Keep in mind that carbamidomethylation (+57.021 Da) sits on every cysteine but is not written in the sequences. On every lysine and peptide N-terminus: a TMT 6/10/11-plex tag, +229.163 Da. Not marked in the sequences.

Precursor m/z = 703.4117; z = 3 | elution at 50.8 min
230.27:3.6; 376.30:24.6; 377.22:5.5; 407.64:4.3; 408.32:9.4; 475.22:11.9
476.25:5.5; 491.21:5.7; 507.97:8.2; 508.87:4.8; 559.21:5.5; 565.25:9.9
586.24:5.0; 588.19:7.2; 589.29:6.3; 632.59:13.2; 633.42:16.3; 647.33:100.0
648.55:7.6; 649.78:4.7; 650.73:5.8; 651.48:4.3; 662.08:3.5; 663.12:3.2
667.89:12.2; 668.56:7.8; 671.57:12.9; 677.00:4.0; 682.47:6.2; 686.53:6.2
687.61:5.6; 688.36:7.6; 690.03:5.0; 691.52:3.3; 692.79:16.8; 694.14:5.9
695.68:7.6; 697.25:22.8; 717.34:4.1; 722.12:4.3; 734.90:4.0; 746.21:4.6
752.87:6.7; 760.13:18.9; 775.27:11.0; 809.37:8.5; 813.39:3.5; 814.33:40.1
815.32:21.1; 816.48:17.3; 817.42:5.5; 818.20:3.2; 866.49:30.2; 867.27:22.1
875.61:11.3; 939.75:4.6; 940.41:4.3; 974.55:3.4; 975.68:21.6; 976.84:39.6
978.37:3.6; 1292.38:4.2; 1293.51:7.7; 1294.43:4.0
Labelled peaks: 376.30 = y1 +K, 491.21 = y2 +D, 717.34 = y4 +LL, 814.33 = y5 +P, 667.89 = y7 2+ +YK, 775.27 = y9 2+ +SQ, 875.61 = y11 2+ +AE, 559.21 = b3 +EAE, 752.87 = b9 2+, 809.37 = b10 2+ +L, 866.49 = y11-H2O 2+ or b11 2+, 377.22 = y1 isotope, 815.32 = y5 isotope
First choice: EAESQYKPLLDK
Confidence: confident
Monoisotopic mass: 2107.2134 Da
Bonds covered: 8 of 11

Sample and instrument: The specimen is from Mus musculus. Enzyme used for proteolysis: trypsin. For these spectra the fragmentation method was CID. MS2 resolution: low (0.5 m/z tolerance).